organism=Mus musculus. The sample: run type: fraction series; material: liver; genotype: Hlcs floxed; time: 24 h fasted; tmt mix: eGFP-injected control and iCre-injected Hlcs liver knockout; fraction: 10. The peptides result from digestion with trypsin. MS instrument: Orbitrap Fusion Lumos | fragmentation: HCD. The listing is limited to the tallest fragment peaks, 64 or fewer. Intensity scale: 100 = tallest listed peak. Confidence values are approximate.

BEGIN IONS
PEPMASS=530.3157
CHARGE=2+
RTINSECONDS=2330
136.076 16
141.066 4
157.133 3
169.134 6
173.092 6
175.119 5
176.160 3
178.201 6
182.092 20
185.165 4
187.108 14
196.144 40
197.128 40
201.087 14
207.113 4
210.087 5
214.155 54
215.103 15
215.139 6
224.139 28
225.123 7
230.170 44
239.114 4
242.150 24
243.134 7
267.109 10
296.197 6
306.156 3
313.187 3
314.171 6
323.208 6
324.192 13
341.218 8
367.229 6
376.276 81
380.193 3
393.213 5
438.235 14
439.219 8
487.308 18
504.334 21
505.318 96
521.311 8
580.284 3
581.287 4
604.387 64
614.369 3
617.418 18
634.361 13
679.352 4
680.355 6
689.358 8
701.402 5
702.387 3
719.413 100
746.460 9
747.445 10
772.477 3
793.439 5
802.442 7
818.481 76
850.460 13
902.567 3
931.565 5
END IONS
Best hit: QLVDVEK[+229.1629]
Confidence: 0.99
Elemental formula: C44[13C]4H83N10[15N]O15
Theoretical neutral mass: 1058.6175 Da
Precursor error: -0.6 ppm
Share of listed intensity explained: 66%
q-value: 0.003
Taxon: Mus musculus
Order taken from the database: none
Labelled peaks:
719.413 y4
505.318 y2
376.276 y1
818.481 y5
604.387 y3
214.155 a2
230.170 intact tag
224.139 b2-H2O
242.150 b2
487.308 y2-H2O
215.103 int(VD)
438.235 b4-H2O
187.108 int(VD-CO)
324.192 b3-NH3
341.218 b3
521.311 precursor-H2O++
439.219 b4-NH3
225.123 b2-NH3
323.208 b3-H2O
314.171 int(VDV)
931.565 y6
701.402 y4-H2O
702.387 y4-NH3